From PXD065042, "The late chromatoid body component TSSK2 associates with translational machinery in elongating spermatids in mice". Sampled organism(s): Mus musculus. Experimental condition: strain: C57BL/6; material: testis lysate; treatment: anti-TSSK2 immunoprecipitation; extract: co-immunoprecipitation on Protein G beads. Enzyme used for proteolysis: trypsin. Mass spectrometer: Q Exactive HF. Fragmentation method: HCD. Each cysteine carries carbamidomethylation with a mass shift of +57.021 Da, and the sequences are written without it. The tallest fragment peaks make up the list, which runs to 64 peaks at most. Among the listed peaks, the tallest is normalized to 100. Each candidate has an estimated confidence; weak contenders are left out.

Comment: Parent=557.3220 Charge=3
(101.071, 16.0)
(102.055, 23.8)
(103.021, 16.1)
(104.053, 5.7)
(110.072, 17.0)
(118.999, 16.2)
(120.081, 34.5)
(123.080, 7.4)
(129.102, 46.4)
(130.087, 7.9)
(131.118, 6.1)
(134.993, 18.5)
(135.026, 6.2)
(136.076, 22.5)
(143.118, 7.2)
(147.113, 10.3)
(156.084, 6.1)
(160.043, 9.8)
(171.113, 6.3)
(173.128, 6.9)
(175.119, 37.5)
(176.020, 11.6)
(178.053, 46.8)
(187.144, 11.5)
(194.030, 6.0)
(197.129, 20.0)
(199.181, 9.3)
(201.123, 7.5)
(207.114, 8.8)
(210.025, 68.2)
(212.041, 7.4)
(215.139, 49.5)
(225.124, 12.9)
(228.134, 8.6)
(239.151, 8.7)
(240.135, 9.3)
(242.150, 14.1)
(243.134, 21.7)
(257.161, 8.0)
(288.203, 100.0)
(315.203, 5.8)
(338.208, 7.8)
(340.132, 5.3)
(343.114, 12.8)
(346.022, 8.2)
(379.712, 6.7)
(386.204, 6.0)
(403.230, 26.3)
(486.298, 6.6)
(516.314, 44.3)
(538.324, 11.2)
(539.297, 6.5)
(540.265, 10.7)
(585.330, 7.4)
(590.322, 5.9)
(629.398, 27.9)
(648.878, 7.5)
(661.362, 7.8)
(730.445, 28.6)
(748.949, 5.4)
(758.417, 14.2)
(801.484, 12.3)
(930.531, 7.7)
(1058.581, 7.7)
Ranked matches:
  ELIQKQEATLLDLR (99%)
Modified residues: none | Calculated mass: 1668.9410 Da | Share of listed intensity explained: 44% | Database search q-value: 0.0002 | Protein match: Trafficking protein particle complex subunit 10 (Trappc10, Q3TLI0) | Position in protein: 294-307
Peak identities:
101.071  imm(Q)
102.055  a1
175.119  y1
215.139  a2
225.124  b2-18
242.150  int IQ
243.134  b2
257.161  int QK
288.203  y2
315.203  y5(2+)
338.208  b3-18
386.204  y3-17
403.230  y3
516.314  y4
585.330  y10-17(2+)
629.398  y5
730.445  y6
801.484  y7
930.531  y8
1058.581  y9